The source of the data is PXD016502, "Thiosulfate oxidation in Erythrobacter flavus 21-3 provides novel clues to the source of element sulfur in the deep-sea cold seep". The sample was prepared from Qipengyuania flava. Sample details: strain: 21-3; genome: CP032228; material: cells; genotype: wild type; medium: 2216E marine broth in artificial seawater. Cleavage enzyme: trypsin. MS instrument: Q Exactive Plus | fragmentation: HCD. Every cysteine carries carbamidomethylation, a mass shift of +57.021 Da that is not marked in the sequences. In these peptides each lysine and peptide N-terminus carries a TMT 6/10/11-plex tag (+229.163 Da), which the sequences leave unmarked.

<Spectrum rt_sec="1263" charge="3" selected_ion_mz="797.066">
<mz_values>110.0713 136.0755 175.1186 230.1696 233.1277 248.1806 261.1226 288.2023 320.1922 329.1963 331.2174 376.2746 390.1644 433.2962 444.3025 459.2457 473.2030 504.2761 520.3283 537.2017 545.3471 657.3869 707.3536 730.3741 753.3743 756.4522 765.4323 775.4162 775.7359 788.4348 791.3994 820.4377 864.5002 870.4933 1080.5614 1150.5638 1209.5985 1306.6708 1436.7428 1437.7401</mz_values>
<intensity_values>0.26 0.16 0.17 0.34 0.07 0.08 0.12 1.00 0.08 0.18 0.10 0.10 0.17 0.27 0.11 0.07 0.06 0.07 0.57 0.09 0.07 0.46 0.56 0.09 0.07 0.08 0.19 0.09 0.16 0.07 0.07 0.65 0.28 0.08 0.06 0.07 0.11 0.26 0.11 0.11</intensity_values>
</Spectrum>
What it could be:
1. FGTGDIPYEM[Oxidation]YNVHSGK: 99%
Modified residues: oxidation on M10
Share of listed intensity explained: 59%
Bonds covered: 10 of 16
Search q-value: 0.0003
Order not shown by the fragments: F1-D5, P7-Y8, M10-Y11
What each peak is:
Imm-H: 110.0713
Imm-Y: 136.0755
cleaved tag: 230.1696
int(PY-CO): 233.1277
int(PY): 261.1226
y4-H2O++: 320.1922
y4++: 329.1963
y1: 376.2746
int(PYE): 390.1644
y2: 433.2962
y3: 520.3283
int(PYEM[Oxidation]): 537.2017
y4: 657.3869
b5: 707.3536
y5: 756.4522
prec-CH4SO+++: 775.7359
b6: 820.4377
y6: 870.4933
b8: 1080.5614
b9: 1209.5985
Apparently also in the isolation window: TLTGYVPETDIR (2+, m/z 797.44): y1 175.1186, y2 288.2023, b2 444.3025, y4 504.2761, b3 545.3471, y6 730.3741, b5 765.4323, b6 864.5002, y10 1150.5638, b10 1306.6708